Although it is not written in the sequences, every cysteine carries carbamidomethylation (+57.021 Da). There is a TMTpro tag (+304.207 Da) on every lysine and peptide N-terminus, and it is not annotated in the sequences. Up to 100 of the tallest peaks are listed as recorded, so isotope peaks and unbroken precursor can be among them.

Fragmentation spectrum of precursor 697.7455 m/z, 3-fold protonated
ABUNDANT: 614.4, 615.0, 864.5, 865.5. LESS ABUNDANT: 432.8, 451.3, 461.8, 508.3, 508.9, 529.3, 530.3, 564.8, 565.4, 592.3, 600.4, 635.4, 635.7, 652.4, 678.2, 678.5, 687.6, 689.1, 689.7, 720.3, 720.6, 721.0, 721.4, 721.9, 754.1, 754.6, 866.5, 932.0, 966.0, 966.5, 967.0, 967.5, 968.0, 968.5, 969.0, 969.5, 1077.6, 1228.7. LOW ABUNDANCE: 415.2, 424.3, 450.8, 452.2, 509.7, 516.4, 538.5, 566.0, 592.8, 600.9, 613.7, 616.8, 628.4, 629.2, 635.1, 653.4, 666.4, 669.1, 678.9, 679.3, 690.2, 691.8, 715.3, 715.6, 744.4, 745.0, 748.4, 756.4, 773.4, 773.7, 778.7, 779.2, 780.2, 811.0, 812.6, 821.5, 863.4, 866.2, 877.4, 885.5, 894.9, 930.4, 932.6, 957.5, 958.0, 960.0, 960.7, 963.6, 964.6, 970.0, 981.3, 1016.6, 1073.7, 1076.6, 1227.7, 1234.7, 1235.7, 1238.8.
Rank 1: YKDLVPDNSK - 0.99
Modifications: only the fixed ones | Chemical formula: C76[13C]21H158N16[15N]6O27 | Precursor error: -2.2 ppm | Intensity explained: 25% | From protein: RNA transcription, translation and transport factor protein (RTRAF, Q9Y224) | Protein positions: 99-108 | Taxon: Homo sapiens | Residues whose order the peaks leave open: Y1-D3, P6-D7
Annotated peaks:
ion	m/z
y1	451.3
y2	538.5
y3	652.4
y5	864.5
y5++	432.8
y6	963.6
y7	1076.6
b3++	508.3
b4++	564.8
b5	1227.7
b5++	614.4
y3-NH3	635.4
y3 iso1	653.4

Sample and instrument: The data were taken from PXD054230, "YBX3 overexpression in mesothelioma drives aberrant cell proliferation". The sample material stems from Homo sapiens. Sample details: material: cultured cells; mixed conditions: mesothelioma patient-derived cell lines 7T, 8T, 13T and healthy primary control cells. The digestion used trypsin. Run on Orbitrap Fusion Lumos, fragmented with CID. Low-resolution MS/MS; allow 0.5 m/z on fragment masses.